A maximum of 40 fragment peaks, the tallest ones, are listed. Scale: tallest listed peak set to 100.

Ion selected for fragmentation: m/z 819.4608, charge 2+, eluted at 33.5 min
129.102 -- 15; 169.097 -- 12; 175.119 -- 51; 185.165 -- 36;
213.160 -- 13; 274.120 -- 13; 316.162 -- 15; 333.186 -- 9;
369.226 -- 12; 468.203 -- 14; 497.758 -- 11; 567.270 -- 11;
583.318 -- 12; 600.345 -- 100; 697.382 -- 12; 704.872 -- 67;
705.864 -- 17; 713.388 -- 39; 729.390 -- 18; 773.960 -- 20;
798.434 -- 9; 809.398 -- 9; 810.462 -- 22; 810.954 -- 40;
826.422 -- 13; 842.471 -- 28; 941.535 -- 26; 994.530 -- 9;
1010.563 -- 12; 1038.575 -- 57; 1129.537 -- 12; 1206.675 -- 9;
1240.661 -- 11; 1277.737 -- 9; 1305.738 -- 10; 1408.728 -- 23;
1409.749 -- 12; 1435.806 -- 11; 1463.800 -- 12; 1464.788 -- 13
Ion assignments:
- 175.119: y1
- 333.186: y3
- 600.345: y6
- 729.390: y7
- 842.471: y8
- 941.535: y9
- 713.388: y13^2
- 213.160: b2
- 697.382: b6
- 1038.575: b9
- 1206.675: b11
- 1305.738: b12
- 1463.800: b14
- 316.162: y3-NH3
- 583.318: y6-NH3
- 1240.661: y11-NH3
- 1408.728: y13-NH3
- 704.872: y13-NH3^2
- 185.165: a2
- 1277.737: a12
- 1435.806: a14
- 810.462: p-H2O^2
- 810.954: p-NH3^2
- 169.097: int. PA
Possible identities:
- VLPAC[Carbamidomethyl]RVLEPAVSAR (0.99)
Modified residues: carbamidomethylation on C5; Chemical formula: C71H124N22O20S; Share of listed intensity explained: 76%; Precursor neutral mass: 1636.907 Da

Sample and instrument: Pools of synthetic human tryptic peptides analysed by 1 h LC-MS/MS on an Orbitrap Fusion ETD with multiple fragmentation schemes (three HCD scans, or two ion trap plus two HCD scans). Sample details: run type: standard. Fragmentation method: HCD. Source: synthetic peptides.